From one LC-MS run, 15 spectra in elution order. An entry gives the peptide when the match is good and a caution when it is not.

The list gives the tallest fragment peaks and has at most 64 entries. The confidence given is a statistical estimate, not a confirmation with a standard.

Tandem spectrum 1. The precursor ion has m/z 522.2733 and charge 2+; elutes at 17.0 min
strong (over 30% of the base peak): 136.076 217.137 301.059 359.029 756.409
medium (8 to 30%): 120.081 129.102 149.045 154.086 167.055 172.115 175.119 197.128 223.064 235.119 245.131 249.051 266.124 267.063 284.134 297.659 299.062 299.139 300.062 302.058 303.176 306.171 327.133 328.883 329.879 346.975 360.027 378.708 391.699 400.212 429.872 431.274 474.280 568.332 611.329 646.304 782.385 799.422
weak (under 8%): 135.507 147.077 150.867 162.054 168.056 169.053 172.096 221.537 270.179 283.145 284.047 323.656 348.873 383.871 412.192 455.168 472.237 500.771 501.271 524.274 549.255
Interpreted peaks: 175.119 is y1 +R | 303.176 is y2 +Q | 474.280 is y3 +K(carb) | 611.329 is y4 +H | 306.171 is y4++ | 799.422 is y6 +ST | 400.212 is y6++ | 245.131 is b2 +MI | 297.659 is y4-NH3++ | 782.385 is y6-NH3 | 391.699 is y6-NH3++ | 217.137 is a2
Shortlist:
1. MISTHK(carb)QR, 85%
2. something unlisted, 15%
Share of listed intensity explained: 27%

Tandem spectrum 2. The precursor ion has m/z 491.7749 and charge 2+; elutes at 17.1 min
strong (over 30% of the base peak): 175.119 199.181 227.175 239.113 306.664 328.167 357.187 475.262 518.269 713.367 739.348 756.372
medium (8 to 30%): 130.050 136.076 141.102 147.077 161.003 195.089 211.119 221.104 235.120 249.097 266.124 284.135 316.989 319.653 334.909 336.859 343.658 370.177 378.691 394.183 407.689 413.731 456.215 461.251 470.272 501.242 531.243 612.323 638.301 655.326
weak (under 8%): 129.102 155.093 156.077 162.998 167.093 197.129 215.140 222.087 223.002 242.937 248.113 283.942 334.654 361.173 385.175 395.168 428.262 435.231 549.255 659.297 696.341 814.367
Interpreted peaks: 175.119 is y1 +R | 461.251 is y3 +K(carb)D | 518.269 is y4 +G | 655.326 is y5 +H | 328.167 is y5++ | 756.372 is y6 +T | 378.691 is y6++ | 435.231 is y7++ +I | 227.175 is b2 +LI | 501.242 is y4-NH3 | 638.301 is y5-NH3 | 319.653 is y5-NH3++ | 739.348 is y6-NH3 | 370.177 is y6-NH3++ | 199.181 is a2 | 167.093 is int. HG-CO | 195.089 is int. HG | 197.129 is int. IT-H2O | 211.119 is int. TH-CO | 215.140 is int. IT | 221.104 is int. TH-H2O | 239.113 is int. TH
Shortlist:
1. LITHGK(carb)DR, 85%
2. something unlisted, 15%
Share of listed intensity explained: 52%

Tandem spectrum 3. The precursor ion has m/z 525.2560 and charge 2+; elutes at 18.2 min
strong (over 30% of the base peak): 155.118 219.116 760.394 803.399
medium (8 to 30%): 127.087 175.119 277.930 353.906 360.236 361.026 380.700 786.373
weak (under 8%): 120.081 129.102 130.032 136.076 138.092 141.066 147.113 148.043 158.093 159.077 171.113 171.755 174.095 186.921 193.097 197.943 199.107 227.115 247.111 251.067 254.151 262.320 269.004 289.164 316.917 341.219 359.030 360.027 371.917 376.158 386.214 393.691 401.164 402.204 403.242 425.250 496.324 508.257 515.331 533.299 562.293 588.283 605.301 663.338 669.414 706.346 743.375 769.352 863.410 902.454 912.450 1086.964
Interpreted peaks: 175.119 is y1 +R | 403.242 is y3 +K(carb)G | 605.301 is y5 +SD | 706.346 is y6 +T | 803.399 is y7 +P | 402.204 is y7++ | 247.111 is b2 +M(ox)V | 158.093 is y1-NH3 | 386.214 is y3-NH3 | 786.373 is y7-NH3 | 393.691 is y7-NH3++ | 219.116 is a2 | 171.113 is int. PT-CO | 199.107 is int. PT | 401.164 is int. PTSD
Shortlist:
1. M(ox)VPTSDK(carb)GR, 85%
2. something unlisted, 15%
Share of listed intensity explained: 41%

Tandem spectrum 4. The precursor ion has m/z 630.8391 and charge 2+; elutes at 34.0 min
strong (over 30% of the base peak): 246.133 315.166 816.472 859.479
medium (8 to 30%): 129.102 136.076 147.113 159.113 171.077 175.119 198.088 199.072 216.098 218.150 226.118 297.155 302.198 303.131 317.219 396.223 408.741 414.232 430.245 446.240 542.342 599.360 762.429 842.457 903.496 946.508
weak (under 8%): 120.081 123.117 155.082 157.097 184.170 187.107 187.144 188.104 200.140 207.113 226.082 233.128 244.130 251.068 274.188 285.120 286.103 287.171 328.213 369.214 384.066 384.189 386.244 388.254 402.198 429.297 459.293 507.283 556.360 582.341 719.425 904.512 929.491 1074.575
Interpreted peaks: 175.119 is y1 +R | 274.188 is y2 +V | 542.342 is y4 +PK(carb) | 599.360 is y5 +G | 762.429 is y6 +Y | 859.479 is y7 +P | 430.245 is y7++ | 946.508 is y8 +S | 1074.575 is y9 +Q | 187.107 is b2 +VS | 315.166 is b3 +Q | 402.198 is b4 +S | 582.341 is y5-NH3 | 842.457 is y7-NH3 | 929.491 is y8-NH3 | 297.155 is b3-H2O | 384.189 is b4-H2O | 159.113 is a2 | 287.171 is a3 | 285.120 is int. SQS-H2O | 303.131 is int. SQS | 136.076 is imm. Y
Shortlist:
1. VSQSPYGPK(carb)VR, 90%
Share of listed intensity explained: 41%

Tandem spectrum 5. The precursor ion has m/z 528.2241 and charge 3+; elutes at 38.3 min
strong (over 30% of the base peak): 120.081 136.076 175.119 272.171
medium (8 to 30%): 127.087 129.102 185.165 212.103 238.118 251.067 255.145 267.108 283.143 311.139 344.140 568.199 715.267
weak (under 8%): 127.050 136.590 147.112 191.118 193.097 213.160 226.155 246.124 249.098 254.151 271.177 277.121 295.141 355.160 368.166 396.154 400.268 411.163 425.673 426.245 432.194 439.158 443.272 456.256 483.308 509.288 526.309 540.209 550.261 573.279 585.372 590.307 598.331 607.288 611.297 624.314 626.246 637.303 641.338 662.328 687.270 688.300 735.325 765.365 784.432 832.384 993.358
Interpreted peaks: 175.119 is y1 +R | 272.171 is y2 +P | 136.590 is y2++ | 443.272 is y3 +K(carb) | 590.307 is y4 +M(ox) | 439.158 is b4 | 568.199 is b5 +E | 715.267 is b6 +F | 993.358 is b8 +YD | 255.145 is y2-NH3 | 426.245 is y3-NH3 | 526.309 is y4-CH4SO | 573.279 is y4-NH3 | 641.338 is y5-CH4SO | 411.163 is a4 | 687.270 is a6 | 249.098 is int. EH-H2O | 267.108 is int. EH | 283.143 is int. FY-CO | 311.139 is int. FY | 396.154 is int. EHE | 120.081 is imm. F | 136.076 is imm. Y
Shortlist:
1. GDEHEFYDM(ox)K(carb)PR, 90%
Share of listed intensity explained: 60%

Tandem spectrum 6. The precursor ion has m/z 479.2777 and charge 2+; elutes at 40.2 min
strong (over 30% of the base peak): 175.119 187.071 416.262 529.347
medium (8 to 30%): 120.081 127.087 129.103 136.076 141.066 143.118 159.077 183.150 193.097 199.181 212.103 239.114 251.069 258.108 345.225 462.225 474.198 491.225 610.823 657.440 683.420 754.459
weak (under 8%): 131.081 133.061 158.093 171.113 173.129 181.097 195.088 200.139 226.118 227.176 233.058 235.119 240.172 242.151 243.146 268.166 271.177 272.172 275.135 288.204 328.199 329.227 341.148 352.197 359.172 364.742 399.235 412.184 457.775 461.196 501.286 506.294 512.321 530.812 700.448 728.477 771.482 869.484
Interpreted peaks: 175.119 is y1 +R | 288.204 is y2 +I | 345.225 is y3 +G | 416.262 is y4 +A | 529.347 is y5 +L | 700.448 is y6 +K(carb) | 771.482 is y7 +A | 187.071 is b2 +AD | 258.108 is b3 +A | 158.093 is y1-NH3 | 271.177 is y2-NH3 | 328.199 is y3-NH3 | 399.235 is y4-NH3 | 512.321 is y5-NH3 | 683.420 is y6-NH3 | 754.459 is y7-NH3 | 869.484 is y8-NH3 | 412.184 is b4-NH3 | 159.077 is a2 | 143.118 is int. GI-CO | 171.113 is int. GI | 242.151 is int. LAG | 243.146 is int. AK(carb)
Shortlist:
1. ADAK(carb)LAGIR, 90%
Share of listed intensity explained: 51%

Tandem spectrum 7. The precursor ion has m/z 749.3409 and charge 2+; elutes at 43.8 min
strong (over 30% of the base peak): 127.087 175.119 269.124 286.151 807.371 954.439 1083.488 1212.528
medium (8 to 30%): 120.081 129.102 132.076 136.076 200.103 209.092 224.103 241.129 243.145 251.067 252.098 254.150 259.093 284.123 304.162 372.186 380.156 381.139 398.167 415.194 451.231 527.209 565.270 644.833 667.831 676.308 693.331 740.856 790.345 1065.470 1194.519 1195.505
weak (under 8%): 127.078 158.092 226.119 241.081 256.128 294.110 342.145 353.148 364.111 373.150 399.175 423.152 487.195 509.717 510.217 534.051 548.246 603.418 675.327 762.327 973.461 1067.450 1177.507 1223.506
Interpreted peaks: 175.119 is y1 +R | 304.162 is y2 +E | 451.231 is y3 +F | 565.270 is y4 +N | 693.331 is y5 +Q | 807.371 is y6 +N | 954.439 is y7 +F | 1083.488 is y8 +E | 1212.528 is y9 +E | 286.151 is b2 +NK(carb) | 415.194 is b3 +E | 1194.519 is b9 | 158.092 is y1-NH3 | 548.246 is y4-NH3 | 675.327 is y5-H2O | 676.308 is y5-NH3 | 790.345 is y6-NH3 | 1065.470 is y8-H2O | 1195.505 is y9-NH3 | 269.124 is b2-NH3 | 398.167 is b3-NH3 | 527.209 is b4-NH3 | 241.081 is int. EE-H2O | 259.093 is int. EE | 120.081 is imm. F
Shortlist:
1. NK(carb)EEFNQNFER, 80%
2. (carb)-NKEEFNQNFER, 10%
Localization is not certain.

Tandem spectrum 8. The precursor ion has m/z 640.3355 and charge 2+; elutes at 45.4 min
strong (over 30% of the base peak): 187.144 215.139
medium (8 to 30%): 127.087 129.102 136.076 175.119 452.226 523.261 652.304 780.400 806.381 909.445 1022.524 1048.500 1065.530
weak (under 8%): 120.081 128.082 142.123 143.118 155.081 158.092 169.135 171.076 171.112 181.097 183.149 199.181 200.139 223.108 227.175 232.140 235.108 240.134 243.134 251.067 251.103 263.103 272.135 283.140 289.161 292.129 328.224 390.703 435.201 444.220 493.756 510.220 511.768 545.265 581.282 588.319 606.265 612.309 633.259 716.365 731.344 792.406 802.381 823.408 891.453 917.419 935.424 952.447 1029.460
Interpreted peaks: 175.119 is y1 +R | 289.161 is y2 +N | 452.226 is y3 +Y | 523.261 is y4 +A | 652.304 is y5 +E | 823.408 is y6 +K(carb) | 952.447 is y7 +E | 1065.530 is y8 +L | 215.139 is b2 +TI | 328.224 is b3 +L | 158.092 is y1-NH3 | 272.135 is y2-NH3 | 435.201 is y3-NH3 | 806.381 is y6-NH3 | 935.424 is y7-NH3 | 1048.500 is y8-NH3 | 187.144 is a2 | 199.181 is int. IL-CO | 227.175 is int. IL | 235.108 is int. AY | 243.134 is int. LE | 136.076 is imm. Y
Shortlist:
1. TILEK(carb)EAYNR, 75%
2. (carb)-TILEKEAYNR, 5%
3. something unlisted, 20%
Localization is not certain.

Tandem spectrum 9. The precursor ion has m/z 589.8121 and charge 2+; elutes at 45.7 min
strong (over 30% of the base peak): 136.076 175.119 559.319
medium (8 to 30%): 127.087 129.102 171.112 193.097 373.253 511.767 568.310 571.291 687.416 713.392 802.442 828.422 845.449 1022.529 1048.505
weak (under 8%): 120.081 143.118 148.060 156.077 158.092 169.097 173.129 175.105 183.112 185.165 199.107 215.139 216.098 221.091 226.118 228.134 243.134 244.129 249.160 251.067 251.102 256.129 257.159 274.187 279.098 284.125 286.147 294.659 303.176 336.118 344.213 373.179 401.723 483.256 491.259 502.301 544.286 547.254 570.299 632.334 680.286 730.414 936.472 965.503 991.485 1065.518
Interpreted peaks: no ion series assigned
Shortlist: not identified

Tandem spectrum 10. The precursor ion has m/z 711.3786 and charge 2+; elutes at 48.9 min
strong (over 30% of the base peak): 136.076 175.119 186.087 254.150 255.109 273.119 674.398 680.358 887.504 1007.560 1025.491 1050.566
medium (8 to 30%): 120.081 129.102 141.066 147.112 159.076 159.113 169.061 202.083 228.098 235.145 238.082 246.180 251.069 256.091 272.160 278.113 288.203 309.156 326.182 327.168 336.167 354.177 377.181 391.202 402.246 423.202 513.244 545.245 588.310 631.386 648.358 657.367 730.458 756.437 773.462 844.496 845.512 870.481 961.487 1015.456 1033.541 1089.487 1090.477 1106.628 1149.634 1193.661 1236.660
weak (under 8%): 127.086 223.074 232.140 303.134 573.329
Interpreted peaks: 175.119 is y1 +R | 288.203 is y2 +I | 402.246 is y3 +N | 674.398 is y5 +TK(carb) | 773.462 is y6 +V | 887.504 is y7 +N | 1050.566 is y8 +Y | 1149.634 is y9 +V | 1236.660 is y10 +S | 186.087 is b2 +AN | 273.119 is b3 +S | 657.367 is y5-NH3 | 756.437 is y6-NH3 | 870.481 is y7-NH3 | 1033.541 is y8-NH3 | 169.061 is b2-NH3 | 255.109 is b3-H2O | 256.091 is b3-NH3 | 354.177 is b4-H2O | 202.083 is int. NS | 278.113 is int. YN | 377.181 is int. VYN | 136.076 is imm. Y
Shortlist:
1. ANSVYNVTK(carb)NIR, 90%
Share of listed intensity explained: 51%

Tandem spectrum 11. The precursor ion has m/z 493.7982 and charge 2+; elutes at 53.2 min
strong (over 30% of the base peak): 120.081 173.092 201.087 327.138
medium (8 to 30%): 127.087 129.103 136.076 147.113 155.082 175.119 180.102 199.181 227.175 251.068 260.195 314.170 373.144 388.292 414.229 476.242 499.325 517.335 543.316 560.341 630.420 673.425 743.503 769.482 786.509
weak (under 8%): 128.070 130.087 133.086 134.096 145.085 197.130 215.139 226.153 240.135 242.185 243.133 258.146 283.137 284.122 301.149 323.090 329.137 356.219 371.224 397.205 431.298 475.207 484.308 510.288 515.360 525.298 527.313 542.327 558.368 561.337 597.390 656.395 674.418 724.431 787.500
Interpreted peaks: 147.113 is y1 +K | 260.195 is y2 +L | 431.298 is y3 +K(carb) | 560.341 is y4 +E | 673.425 is y5 +I | 786.509 is y6 +L | 201.087 is b2 +AE | 314.170 is b3 +L | 129.103 is y1-H2O | 130.087 is y1-NH3 | 242.185 is y2-H2O | 542.327 is y4-H2O | 543.316 is y4-NH3 | 656.395 is y5-NH3 | 769.482 is y6-NH3 | 173.092 is a2 | 356.219 is int. ELI
Shortlist:
1. AELIEK(carb)LK, 90%
Share of listed intensity explained: 39%

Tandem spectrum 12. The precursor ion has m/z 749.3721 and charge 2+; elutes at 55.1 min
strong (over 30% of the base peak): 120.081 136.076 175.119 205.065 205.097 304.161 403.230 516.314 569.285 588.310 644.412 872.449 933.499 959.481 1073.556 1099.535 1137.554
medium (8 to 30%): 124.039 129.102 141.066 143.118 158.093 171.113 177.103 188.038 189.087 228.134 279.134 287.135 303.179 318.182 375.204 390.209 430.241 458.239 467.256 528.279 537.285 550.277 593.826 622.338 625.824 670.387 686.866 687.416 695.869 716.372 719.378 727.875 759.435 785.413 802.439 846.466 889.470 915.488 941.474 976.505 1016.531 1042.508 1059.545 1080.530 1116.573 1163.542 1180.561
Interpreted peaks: 175.119 is y1 +R | 304.161 is y2 +E | 403.230 is y3 +V | 516.314 is y4 +I | 687.416 is y5 +K(carb) | 802.439 is y6 +D | 889.470 is y7 +S | 976.505 is y8 +S | 1180.561 is y10 +GM(ox) | 205.097 is b2 +FG | 318.182 is b3 +I | 375.204 is b4 +G | 158.093 is y1-NH3 | 287.135 is y2-NH3 | 670.387 is y5-NH3 | 785.413 is y6-NH3 | 872.449 is y7-NH3 | 959.481 is y8-NH3 | 1059.545 is y9-CH4SO | 1163.542 is y10-NH3 | 458.239 is b5-CH4SO | 177.103 is a2 | 143.118 is int. GI-CO | 171.113 is int. GI | 205.065 is int. GM(ox) | 228.134 is int. GIG | 120.081 is imm. F
Shortlist:
1. FGIGM(ox)SSDK(carb)IVER, 70%
2. (carb)-FGIGM(ox)SSDKIVER, 10%
3. something unlisted, 20%
Localization is not certain.

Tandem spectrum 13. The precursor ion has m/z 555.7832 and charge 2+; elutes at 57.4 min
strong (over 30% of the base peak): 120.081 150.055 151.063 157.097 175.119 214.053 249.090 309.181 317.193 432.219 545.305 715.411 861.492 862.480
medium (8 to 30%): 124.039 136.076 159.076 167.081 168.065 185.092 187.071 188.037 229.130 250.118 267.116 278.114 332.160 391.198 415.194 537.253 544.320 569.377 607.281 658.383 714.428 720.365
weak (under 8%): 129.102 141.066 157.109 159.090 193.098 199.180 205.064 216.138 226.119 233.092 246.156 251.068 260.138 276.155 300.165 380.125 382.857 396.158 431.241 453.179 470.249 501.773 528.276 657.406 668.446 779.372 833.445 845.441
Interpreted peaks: 175.119 is y1 +R | 246.156 is y2 +A | 317.193 is y3 +A | 432.219 is y4 +N(deam) | 545.305 is y5 +I | 658.383 is y6 +I | 715.411 is y7 +G | 862.480 is y8 +F | 249.090 is b2 +TM(ox) | 396.158 is b3 +F | 453.179 is b4 +G | 157.109 is y1-H2O | 229.130 is y2-NH3 | 300.165 is y3-NH3 | 415.194 is y4-NH3 | 528.276 is y5-NH3 | 185.092 is b2-CH4SO | 332.160 is b3-CH4SO | 159.076 is int. N(deam)A-CO | 187.071 is int. N(deam)A | 120.081 is imm. F
Shortlist:
1. TM(ox)FGIIN(deam)AAR, 99%
Share of listed intensity explained: 51%

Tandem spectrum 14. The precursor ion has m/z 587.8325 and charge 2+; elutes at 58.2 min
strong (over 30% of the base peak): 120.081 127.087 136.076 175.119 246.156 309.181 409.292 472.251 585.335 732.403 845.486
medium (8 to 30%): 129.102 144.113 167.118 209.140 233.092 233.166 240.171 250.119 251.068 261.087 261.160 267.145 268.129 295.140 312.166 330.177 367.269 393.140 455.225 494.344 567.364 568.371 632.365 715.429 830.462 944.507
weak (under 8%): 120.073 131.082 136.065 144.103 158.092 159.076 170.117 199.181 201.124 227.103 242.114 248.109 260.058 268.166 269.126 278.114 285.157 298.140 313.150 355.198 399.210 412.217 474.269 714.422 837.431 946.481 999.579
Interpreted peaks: 175.119 is y1 +R | 246.156 is y2 +A | 472.251 is y4 +PE | 585.335 is y5 +I | 732.403 is y6 +F | 845.486 is y7 +L | 159.076 is b2 +AS | 330.177 is b3 +K(carb) | 158.092 is y1-NH3 | 455.225 is y4-NH3 | 312.166 is b3-H2O | 313.150 is b3-NH3 | 131.082 is a2 | 227.103 is int. PE | 233.166 is int. LF-CO | 261.160 is int. LF | 298.140 is int. PEA | 120.081 is imm. F
Shortlist:
1. ASK(carb)LFIPEAR, 90%
Share of listed intensity explained: 47%

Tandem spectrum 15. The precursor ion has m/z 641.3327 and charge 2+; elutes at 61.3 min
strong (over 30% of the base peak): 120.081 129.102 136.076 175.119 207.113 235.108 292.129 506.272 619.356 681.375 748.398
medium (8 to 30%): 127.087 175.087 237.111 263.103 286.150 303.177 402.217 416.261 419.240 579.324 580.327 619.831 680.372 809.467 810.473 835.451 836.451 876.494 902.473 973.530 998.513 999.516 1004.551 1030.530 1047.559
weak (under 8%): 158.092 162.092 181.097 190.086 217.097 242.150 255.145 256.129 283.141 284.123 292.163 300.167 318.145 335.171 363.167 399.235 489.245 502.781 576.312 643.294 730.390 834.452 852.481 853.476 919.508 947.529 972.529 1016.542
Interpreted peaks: 175.119 is y1 +R | 419.240 is y3 +PF | 506.272 is y4 +S | 619.356 is y5 +I | 748.398 is y6 +E | 919.508 is y7 +K(carb) | 1047.559 is y9 +GA | 235.108 is b2 +SF | 292.129 is b3 +G | 363.167 is b4 +A | 158.092 is y1-NH3 | 402.217 is y3-NH3 | 489.245 is y4-NH3 | 730.390 is y6-H2O | 902.473 is y7-NH3 | 972.529 is y8-H2O | 1030.530 is y9-NH3 | 217.097 is b2-H2O | 207.113 is a2 | 335.171 is a4 | 300.167 is int. GAK(carb) | 120.081 is imm. F
Shortlist:
1. SFGAK(carb)EISPFR, 90%
Share of listed intensity explained: 50%

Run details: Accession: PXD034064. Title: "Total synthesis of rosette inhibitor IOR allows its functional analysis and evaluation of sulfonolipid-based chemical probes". Photoaffinity probe (7.5 µM) labelling with UV crosslinking, then click chemistry to biotin-TAMRA. Streptavidin enrichment with on-bead trypsin/Lys-C digestion, or in-gel digestion. Nano-LC on a 50 cm C18 column, DDA on Q Exactive Plus/HF. Proteolysis was carried out with trypsin.